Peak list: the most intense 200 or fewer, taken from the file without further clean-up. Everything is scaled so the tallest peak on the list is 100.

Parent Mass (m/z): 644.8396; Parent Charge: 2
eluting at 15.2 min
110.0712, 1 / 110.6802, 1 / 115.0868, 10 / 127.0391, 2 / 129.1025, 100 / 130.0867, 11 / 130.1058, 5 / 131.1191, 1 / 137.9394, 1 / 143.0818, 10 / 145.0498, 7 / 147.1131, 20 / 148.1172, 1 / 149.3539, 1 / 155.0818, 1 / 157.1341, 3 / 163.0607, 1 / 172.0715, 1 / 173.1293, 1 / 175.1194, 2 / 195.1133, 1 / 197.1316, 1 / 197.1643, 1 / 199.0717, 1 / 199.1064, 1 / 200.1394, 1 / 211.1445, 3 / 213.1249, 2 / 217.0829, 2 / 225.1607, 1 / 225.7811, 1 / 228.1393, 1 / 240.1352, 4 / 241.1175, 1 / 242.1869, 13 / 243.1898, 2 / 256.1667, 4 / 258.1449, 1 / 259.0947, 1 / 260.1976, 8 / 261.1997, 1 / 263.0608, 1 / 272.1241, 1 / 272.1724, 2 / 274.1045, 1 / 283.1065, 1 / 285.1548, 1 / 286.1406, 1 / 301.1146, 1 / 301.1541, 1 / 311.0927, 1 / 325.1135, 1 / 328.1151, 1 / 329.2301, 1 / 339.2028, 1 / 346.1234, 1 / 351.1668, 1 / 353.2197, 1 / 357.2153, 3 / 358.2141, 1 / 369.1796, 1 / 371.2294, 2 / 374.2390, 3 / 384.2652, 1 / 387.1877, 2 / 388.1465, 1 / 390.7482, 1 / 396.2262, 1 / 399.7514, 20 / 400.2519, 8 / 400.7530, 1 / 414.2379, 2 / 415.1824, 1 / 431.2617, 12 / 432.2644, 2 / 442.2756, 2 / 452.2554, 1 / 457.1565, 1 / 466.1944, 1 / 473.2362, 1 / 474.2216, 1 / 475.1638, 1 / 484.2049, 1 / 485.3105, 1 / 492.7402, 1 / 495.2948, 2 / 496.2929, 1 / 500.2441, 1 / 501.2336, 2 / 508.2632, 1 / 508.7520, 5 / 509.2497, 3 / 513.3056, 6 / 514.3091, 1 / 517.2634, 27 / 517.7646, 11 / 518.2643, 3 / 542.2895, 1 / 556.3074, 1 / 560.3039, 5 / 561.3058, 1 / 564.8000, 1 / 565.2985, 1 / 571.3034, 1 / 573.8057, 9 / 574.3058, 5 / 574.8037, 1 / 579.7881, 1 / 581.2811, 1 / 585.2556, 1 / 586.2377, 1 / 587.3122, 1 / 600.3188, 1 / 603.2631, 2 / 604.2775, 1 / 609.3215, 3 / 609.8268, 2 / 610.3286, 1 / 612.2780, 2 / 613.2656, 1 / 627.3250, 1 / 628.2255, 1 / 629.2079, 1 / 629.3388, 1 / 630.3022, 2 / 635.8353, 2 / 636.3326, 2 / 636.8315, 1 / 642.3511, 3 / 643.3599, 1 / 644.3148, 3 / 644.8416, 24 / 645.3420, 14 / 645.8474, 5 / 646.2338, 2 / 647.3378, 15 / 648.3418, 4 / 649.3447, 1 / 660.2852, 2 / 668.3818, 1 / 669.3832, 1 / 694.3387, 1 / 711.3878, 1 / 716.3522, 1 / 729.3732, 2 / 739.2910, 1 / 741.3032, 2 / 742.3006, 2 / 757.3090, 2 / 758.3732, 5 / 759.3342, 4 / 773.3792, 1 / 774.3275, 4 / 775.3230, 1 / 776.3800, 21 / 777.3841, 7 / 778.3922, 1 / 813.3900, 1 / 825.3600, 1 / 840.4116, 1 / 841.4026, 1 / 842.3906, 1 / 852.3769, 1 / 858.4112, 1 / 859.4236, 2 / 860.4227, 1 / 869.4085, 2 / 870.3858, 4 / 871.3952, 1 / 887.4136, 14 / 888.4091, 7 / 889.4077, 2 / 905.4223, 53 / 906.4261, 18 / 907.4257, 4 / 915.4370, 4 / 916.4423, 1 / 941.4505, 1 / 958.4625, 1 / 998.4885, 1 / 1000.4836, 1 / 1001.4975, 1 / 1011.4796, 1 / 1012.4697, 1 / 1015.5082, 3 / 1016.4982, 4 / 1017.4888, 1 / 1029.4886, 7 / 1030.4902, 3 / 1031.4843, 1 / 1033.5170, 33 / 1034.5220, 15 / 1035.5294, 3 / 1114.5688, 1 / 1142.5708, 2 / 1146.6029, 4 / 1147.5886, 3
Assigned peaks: {"115.0868": "a2", "129.1025": "y1-H2O", "130.0867": "y1-NH3", "130.1058": "y1-H2O isotope", "143.0818": "b2", "147.1131": "y1", "148.1172": "y1 isotope", "172.0715": "GN internal", "199.0717": "ES-H2O internal", "217.0829": "ES internal", "240.1352": "KE-H2O internal", "242.1869": "y2-H2O", "243.1898": "y2-H2O isotope", "256.1667": "b3", "258.1449": "KE internal", "259.0947": "EE internal", "260.1976": "y2", "261.1997": "y2 isotope", "274.1045": "SEG internal", "283.1065": "EGN-H2O internal", "285.1548": "GNL internal", "301.1146": "EGN internal", "328.1151": "EES-H2O internal", "346.1234": "EES internal", "353.2197": "IKE-H2O internal", "357.2153": "y3-NH3", "369.1796": "KEE-H2O internal", "371.2294": "IKE internal", "374.2390": "y3", "384.2652": "b4", "387.1877": "KEE internal", "388.1465": "SEGN internal", "414.2379": "y4-NH3", "431.2617": "y4", "432.2644": "y4 isotope", "474.2216": "KEES internal", "485.3105": "a5", "495.2948": "b5-H2O", "508.2632": "y9-H2O^2+", "508.7520": "y9-NH3^2+", "509.2497": "y9-NH3^2+ isotope", "513.3056": "b5", "514.3091": "b5 isotope", "517.2634": "y9^2+", "517.7646": "y9^2+ isotope", "518.2643": "y9^2+ 2nd isotope", "542.2895": "y5-H2O", "560.3039": "y5", "561.3058": "y5 isotope", "564.8000": "y10-H2O^2+", "565.2985": "y10-H2O^2+ isotope", "573.8057": "y10^2+", "574.3058": "y10^2+ isotope", "574.8037": "y10^2+ 2nd isotope", "600.3188": "y11-H2O^2+", "609.3215": "y11^2+", "609.8268": "y11^2+ isotope", "610.3286": "y11^2+ 2nd isotope", "635.8353": "parent-H2O^2+", "636.3326": "parent-NH3^2+", "636.8315": "parent-NH3^2+ isotope", "642.3511": "b6", "643.3599": "b6 isotope", "644.8416": "parent^2+", "645.3420": "parent^2+ isotope", "645.8474": "parent^2+ 2nd isotope", "647.3378": "y6", "648.3418": "y6 isotope", "649.3447": "y6 2nd isotope", "729.3732": "b7", "758.3732": "y7-H2O", "776.3800": "y7", "777.3841": "y7 isotope", "778.3922": "y7 2nd isotope", "840.4116": "b8-H2O", "841.4026": "b8-NH3", "887.4136": "y8-H2O", "888.4091": "y8-H2O isotope", "889.4077": "y8-H2O 2nd isotope", "905.4223": "y8", "906.4261": "y8 isotope", "907.4257": "y8 2nd isotope", "915.4370": "b9", "916.4423": "b9 isotope", "1001.4975": "a10", "1011.4796": "b10-H2O", "1012.4697": "b10-NH3", "1015.5082": "y9-H2O", "1016.4982": "y9-NH3", "1029.4886": "b10", "1030.4902": "b10 isotope", "1033.5170": "y9", "1034.5220": "y9 isotope", "1035.5294": "y9 2nd isotope", "1114.5688": "a11", "1142.5708": "b11", "1146.6029": "y10"}
Interpretation: AAIKEESEGNLK
How sure: 0.99
Elemental formula: C54H93N15O21
Calculated mass: 1287.6670 Da
Precursor mass error: -1.9 ppm
Bonds covered: 11 of 11
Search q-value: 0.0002
Neutral mass: 1287.665 Da
Residues whose order the peaks leave open: none

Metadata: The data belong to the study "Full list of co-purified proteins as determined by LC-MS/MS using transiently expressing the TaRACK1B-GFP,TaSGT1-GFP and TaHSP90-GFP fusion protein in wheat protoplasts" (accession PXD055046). Sample origin: Triticum aestivum. Digested with trypsin. Fragmentation | HCD.